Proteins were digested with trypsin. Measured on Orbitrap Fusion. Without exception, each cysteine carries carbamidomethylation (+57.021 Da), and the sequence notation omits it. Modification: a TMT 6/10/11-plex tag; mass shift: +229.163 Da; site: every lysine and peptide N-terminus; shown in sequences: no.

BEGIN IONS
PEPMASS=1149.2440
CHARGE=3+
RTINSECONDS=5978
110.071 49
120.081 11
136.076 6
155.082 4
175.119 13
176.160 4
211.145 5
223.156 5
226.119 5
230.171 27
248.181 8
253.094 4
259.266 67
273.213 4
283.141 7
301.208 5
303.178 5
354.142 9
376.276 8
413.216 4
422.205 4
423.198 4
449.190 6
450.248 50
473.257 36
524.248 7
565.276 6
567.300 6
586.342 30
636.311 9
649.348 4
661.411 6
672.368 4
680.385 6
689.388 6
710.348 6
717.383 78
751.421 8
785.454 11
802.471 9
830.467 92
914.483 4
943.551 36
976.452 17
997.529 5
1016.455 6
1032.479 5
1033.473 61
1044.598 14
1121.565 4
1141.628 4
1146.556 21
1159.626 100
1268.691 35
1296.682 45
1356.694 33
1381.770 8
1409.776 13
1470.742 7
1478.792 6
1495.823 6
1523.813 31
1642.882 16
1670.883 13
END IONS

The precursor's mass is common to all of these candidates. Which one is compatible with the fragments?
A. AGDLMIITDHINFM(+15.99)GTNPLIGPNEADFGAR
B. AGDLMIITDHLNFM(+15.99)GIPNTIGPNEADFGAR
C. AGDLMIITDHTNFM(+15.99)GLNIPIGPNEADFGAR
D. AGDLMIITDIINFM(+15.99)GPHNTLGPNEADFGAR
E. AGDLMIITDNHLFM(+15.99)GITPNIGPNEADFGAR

Result: A, AGDLMIITDHINFM(+15.99)GTNPLIGPNEADFGAR.

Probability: 99%
Fragment ions:
- b9, 1159.626
- b6, 830.467
- b5, 717.383
- y10, 1033.473
- y4, 450.248
- H immonium, 110.071
- b10, 1296.682
- b7, 943.551
- b3, 473.257
- a10, 1268.691
- y13, 1356.694
- b12, 1523.813
- b4, 586.342
- tag ion, 230.171
- y11, 1146.556
- y9, 976.452
- a13, 1642.882
- b8, 1044.598
- b11, 1409.776
- b13, 1670.883
- y1, 175.119
- F immonium, 120.081
- y6, 636.311
- a6, 802.471
- internal-TDH, 354.142
- a11, 1381.770
- y5++, 283.141
- y14, 1470.742
- a12, 1495.823
- y10-NH3, 1016.455
- y5, 565.276
- a5, 689.388
- internal-PL, 211.145
- b1, 301.208
- y3, 303.178
- internal-GP, 155.082
- internal-DH, 253.094
- a1, 273.213